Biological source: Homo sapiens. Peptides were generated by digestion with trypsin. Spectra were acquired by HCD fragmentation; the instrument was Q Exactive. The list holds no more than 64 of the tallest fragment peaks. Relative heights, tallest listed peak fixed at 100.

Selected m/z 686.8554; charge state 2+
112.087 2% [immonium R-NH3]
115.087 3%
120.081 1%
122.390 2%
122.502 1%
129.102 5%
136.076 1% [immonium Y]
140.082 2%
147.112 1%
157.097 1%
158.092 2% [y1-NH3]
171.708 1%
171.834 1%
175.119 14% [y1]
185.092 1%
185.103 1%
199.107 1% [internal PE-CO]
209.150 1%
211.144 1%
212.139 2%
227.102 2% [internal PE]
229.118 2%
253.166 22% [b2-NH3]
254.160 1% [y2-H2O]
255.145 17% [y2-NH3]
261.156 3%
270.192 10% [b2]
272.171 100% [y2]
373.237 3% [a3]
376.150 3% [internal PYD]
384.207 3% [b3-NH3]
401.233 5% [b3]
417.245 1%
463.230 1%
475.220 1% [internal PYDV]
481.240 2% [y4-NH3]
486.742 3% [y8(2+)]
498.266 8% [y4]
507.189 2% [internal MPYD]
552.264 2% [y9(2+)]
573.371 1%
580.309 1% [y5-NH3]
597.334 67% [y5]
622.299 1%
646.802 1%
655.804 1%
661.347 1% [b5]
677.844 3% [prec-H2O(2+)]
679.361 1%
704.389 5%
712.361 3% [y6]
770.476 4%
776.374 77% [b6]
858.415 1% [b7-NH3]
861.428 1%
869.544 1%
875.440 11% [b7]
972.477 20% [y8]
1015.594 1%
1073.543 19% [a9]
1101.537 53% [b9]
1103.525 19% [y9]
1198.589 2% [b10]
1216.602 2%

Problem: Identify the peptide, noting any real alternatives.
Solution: LRMPYDVPEPR
Probability correct: 0.99
Next best: none

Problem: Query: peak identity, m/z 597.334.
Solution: m/z 597.334 is labelled y5, which refers to the last 5 residues (VPEPR), charge 1+.